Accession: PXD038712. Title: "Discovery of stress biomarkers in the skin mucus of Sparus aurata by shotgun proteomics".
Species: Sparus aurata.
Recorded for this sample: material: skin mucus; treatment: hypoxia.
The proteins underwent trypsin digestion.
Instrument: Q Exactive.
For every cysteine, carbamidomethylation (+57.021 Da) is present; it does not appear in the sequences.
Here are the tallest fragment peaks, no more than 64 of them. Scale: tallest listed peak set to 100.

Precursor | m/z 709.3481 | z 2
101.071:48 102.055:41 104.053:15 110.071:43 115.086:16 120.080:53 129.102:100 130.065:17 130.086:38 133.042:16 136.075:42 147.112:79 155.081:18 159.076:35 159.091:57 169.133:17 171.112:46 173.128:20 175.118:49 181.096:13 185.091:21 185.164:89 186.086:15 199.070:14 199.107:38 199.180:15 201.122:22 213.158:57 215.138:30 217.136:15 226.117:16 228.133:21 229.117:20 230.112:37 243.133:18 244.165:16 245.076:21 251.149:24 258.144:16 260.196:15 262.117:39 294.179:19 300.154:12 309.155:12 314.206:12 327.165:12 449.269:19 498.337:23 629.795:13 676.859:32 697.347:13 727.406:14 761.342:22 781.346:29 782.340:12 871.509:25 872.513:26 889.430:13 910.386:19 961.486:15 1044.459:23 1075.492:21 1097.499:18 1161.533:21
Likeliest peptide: TGALDASHLEEFK (confidence 99%)
Molecular formula: C62H96N16O22
Calculated mass: 1416.6885 Da
Cleavages seen: 6 of 12
Protein match: Uncharacterized LOC115581582 (LOC115581582, A0A671THP2)
Position in protein: 154-166
Order not fixed by the main ion series: T1-G2, D5-A6, S7-E11
Fragment matches: 147.112 (y1); 294.179 (y2); 889.430 (y7); 1075.492 (y9); 159.076 (b2); 230.112 (b3); 129.102 (y1-H2O); 130.086 (y1-NH3); 102.055 (E immonium); 110.071 (H immonium); 120.080 (F immonium)